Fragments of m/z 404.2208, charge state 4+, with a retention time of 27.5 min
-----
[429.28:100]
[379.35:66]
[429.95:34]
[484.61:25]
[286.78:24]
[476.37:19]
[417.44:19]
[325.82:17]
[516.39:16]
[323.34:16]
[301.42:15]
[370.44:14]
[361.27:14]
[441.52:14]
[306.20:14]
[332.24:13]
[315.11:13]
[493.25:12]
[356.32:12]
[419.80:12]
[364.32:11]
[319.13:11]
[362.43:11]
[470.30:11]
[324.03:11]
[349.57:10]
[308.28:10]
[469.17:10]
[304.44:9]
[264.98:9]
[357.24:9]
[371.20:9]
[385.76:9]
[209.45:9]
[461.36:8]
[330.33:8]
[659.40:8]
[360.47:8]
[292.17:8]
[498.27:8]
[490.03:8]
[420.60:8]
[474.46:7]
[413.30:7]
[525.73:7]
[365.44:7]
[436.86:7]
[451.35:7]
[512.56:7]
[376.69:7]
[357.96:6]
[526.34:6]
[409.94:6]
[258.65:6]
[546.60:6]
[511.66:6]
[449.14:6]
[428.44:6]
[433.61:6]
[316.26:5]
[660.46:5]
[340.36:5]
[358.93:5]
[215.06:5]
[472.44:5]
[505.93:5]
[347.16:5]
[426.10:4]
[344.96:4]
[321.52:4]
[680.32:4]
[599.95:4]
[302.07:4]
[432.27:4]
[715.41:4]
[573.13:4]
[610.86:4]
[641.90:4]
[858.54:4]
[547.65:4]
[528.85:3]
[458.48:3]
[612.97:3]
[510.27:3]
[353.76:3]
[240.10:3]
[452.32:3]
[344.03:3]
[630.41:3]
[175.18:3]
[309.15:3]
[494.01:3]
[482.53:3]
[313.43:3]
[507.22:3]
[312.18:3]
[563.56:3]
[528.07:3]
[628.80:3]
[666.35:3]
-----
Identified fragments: {"y1+": 175.18, "y4++": 209.45, "y8+++": 286.78, "y6++": 330.33, "b2+": 332.24, "y3+": 360.47, "b6++": 379.35, "y4+": 417.44, "b3+ or y8++": 429.28, "y9++": 493.25, "b4-H2O+": 498.27, "b4+": 516.39, "y6+": 659.40}
Best match: [+57.0215]-HHPSIQPTLEGGKR, probability 0.40 / HH[+57.0215]PSIQPTLEGGKR, probability 0.20 / H[+57.0215]HPSIQPTLEGGKR, probability 0.15
The doubt is over which residue is modified.
Precursor neutral mass: 1612.854 Da

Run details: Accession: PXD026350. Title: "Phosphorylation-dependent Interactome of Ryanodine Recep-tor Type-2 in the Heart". The sample material stems from Mus musculus. The study maps proteins that bind the cardiac ryanodine receptor RyR2 in mouse ventricles and asks how phosphorylation at serine 2814 changes these interactions. Wild-type ventricular lysates were pulled down with anti-RyR2 antibody, IgG isotype control or beads only. Parallel anti-RyR2 pull-downs were done from wild-type, S2814A (non-phosphorylatable) and S2814D (phosphomimetic) knock-in mice. Conditions of this sample: material: heart ventricle lysate. The protease here was trypsin. Spectra were acquired by CID fragmentation; the instrument was LTQ Orbitrap Discovery. Fragment m/z values are accurate only to about 0.5.